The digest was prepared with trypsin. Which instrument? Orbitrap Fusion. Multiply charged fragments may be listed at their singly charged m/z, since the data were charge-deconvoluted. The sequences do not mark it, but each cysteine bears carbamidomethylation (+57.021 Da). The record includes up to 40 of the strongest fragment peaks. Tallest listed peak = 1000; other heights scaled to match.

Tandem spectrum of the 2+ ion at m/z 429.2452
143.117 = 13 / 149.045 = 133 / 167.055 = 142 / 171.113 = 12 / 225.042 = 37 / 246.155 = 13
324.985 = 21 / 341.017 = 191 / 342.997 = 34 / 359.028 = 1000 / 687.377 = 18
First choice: VAAAVEAAR
Assignment confidence: 90%
Modifications: none | Chemical formula: C36H64N12O12 | Monoisotopic mass: 856.4767 Da | Mass error: -1.0 ppm | Matched intensity: 4% | Cleavages seen: 2 of 8 | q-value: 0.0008 | From protein: Aldehyde dehydrogenase family 16 member A1 (ALDH16A1, Q8IZ83) | Neutral mass: 856.476 Da | Residues the ladder does not order: V1-A2, A3-A7, A8-R9
Identified fragments: 143.117 (a2); 171.113 (b2); 246.155 (y2); 687.377 (y7)